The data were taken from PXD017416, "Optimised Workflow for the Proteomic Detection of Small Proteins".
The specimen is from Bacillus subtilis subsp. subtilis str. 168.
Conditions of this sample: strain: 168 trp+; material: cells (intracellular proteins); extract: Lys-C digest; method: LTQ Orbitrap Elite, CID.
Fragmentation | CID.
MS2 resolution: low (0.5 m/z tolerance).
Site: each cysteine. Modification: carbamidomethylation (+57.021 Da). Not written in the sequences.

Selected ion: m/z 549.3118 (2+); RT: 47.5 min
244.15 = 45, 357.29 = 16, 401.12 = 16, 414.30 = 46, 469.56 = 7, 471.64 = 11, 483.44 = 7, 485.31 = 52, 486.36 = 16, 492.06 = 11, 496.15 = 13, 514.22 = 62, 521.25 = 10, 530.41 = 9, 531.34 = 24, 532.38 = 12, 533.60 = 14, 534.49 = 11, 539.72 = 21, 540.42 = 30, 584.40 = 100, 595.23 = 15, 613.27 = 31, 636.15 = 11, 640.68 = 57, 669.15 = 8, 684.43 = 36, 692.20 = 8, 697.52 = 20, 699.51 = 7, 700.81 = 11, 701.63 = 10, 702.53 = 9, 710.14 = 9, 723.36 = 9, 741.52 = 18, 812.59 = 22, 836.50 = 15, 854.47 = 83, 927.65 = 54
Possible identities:
* GLDDIVAGLPK - 99%
Mods: none; Theoretical neutral mass: 1096.6128 Da; Error: -3.4 ppm; Share of listed intensity explained: 70%; Bonds covered: 8 of 10; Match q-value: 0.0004; From protein: Petrobactin-binding protein YclQ (yclQ, P94421); Protein positions: 72-82; Neutral mass: 1096.609 Da; Order taken from the database: G1-L2, P10-K11
What each peak is: 244.15 y2, 357.29 y3, 401.12 b4, 414.30 y4, 485.31 y5, 486.36 y5 isotope, 514.22 b5, 540.42 parent-H2O^2, 584.40 y6, 613.27 b6, 684.43 b7, 697.52 y7, 723.36 b8-H2O, 741.52 b8, 812.59 y8, 836.50 b9-H2O, 854.47 b9, 927.65 y9